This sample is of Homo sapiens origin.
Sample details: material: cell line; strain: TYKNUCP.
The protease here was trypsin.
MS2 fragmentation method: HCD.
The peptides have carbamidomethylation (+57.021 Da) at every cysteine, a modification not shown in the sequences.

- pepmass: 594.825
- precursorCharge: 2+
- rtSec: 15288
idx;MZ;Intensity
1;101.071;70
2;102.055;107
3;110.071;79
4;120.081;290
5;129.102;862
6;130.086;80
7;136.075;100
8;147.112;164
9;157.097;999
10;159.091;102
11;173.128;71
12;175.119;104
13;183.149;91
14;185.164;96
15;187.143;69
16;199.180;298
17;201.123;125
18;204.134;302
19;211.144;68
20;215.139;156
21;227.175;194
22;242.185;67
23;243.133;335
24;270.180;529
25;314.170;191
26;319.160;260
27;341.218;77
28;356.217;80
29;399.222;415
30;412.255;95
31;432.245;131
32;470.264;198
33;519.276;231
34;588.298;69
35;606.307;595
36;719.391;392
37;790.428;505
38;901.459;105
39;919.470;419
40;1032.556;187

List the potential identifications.
[Carbamyl]-LLEAISSLDGK
Match probability: 99%

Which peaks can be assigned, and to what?
* 102.06 = immonium E
* 129.10 = a_1
* 130.09 = y_1-NH3
* 147.11 = y_1
* 157.10 = b_1
* 173.13 = internal IS-CO
* 201.12 = internal IS
* 204.13 = y_2
* 215.14 = internal LE-CO
* 242.19 = a_2
* 243.13 = internal LE
* 270.18 = b_2
* 314.17 = internal LEA
* 319.16 = y_3
* 399.22 = b_3
* 432.25 = y_4
* 470.26 = b_4
* 519.28 = y_5
* 588.30 = y_6-H2O
* 606.31 = y_6
* 719.39 = y_7
* 790.43 = y_8
* 901.46 = y_9-H2O
* 919.47 = y_9
* 1032.56 = y_10